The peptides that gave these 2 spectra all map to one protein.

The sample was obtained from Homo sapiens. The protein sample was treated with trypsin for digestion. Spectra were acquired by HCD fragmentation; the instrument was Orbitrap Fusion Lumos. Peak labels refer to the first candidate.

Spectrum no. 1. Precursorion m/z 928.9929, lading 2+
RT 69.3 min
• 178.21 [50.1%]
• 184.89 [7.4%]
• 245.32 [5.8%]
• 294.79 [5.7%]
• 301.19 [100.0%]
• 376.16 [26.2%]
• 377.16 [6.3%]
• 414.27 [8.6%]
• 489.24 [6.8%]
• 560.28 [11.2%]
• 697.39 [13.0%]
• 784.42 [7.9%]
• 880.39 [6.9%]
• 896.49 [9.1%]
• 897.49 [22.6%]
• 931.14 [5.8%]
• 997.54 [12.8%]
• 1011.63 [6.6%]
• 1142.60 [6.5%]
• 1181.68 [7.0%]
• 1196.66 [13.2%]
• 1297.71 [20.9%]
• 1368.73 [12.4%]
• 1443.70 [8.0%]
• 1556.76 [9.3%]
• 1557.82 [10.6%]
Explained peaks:
- 301.19: y3
- 376.16: b3
- 414.27: y4
- 489.24: b4
- 560.28: b5
- 697.39: y7
- 784.42: y8
- 897.49: y9
- 1142.60: b10-H2O
- 1196.66: y11
- 1297.71: y12
- 1368.73: y13
- 1443.70: b13
Possible sequences:
* DIM[+15.9949]LATGK[+114.0429]LSPDAIPGK	99%

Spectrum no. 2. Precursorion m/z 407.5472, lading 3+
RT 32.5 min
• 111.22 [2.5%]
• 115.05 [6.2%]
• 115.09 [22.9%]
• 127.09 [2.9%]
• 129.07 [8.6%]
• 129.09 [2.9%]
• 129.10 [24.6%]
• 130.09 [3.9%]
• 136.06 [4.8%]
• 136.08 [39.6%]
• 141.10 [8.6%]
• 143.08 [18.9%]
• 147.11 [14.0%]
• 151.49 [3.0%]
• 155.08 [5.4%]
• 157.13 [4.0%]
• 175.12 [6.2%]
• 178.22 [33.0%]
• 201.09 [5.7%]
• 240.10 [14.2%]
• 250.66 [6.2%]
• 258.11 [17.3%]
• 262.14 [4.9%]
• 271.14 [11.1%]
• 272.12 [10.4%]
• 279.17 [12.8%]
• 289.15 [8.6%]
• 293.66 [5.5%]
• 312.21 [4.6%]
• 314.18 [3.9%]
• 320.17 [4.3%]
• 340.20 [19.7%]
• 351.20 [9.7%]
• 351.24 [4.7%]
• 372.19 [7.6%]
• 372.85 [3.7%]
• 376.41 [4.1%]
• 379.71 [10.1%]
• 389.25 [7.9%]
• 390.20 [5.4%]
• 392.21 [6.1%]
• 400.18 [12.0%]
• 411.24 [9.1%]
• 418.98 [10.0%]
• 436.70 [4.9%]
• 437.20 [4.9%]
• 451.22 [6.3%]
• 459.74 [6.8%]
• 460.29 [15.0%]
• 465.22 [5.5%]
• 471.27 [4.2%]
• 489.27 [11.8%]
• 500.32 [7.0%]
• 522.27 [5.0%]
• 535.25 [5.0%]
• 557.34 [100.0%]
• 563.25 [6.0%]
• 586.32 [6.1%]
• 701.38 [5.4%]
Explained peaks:
- 115.09: a2
- 129.10: y1-H2O
- 130.09: y1-NH3
- 136.08: imm. Y
- 143.08: b2
- 147.11: y1
- 201.09: int AE
- 240.10: int EQ-H2O
- 258.11: int EQ
- 272.12: b3
- 279.17: y4^2
- 312.21: int PK[+114.0429]-CO
- 314.18: int K[+114.0429]A
- 340.20: int PK[+114.0429]
- 372.19: a4
- 400.18: b4
- 411.24: y6^2
- 460.29: y3
- 535.25: a5
- 557.34: y4
- 563.25: b5
Possible sequences:
* AAEQYTPK[+114.0429]AK	98%

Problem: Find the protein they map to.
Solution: Fatty acid synthase (FASN, P49327).